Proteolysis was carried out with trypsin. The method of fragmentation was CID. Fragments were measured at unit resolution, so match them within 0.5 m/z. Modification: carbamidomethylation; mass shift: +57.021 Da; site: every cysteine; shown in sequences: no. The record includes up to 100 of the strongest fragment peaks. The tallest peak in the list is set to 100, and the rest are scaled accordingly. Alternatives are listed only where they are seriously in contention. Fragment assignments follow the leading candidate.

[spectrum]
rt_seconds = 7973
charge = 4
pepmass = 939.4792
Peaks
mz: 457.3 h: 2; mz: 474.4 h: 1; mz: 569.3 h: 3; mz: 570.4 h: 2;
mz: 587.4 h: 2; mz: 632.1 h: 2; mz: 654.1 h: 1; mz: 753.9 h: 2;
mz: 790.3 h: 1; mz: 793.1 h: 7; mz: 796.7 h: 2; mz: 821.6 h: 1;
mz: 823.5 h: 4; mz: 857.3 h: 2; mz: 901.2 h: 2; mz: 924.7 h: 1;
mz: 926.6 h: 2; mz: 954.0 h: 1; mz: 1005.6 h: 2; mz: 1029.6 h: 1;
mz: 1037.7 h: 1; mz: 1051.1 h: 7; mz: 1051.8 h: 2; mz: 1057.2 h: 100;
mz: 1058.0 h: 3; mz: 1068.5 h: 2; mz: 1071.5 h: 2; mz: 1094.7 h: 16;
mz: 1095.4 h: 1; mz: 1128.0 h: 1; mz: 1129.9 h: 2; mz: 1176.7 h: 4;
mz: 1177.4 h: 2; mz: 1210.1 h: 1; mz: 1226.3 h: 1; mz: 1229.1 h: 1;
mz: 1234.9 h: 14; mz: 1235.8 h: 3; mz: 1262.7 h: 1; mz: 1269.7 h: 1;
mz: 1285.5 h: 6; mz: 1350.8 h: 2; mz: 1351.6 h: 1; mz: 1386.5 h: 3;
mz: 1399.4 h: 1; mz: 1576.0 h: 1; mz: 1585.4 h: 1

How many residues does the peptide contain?
34 residues in total.

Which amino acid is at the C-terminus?
Lysine, K.

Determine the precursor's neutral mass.
3753.888 Da, i.e. (m/z − 1.00728) × 4.

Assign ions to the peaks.
y22^2 (1234.9) | y22^3 (823.5) | y23^2 (1285.5) | y23^3 (857.3) | y24^2 (1350.8) | y25^2 (1386.5) | y29^3 (1057.2) | y32^3 (1176.7) | b5 (587.4) | b5-H2O (569.3) | b5-H2O isotope (570.4)

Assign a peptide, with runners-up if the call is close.
QVFVIPGNEAMTPIAEVHTEISEPDHQAILDFAK(+8) - 98%

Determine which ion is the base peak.
What appears at m/z 1057.2 is y29^3, namely the last 29 residues (PGNEAMTPIAEVHTEISEPDHQAILDFAK), charge 3+.

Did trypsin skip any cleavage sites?
Zero.

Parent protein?
Phosphoribosylamine--glycine ligase (purD, A0A0H3K7Y5), residues 27 to 60.

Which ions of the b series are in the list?
b5.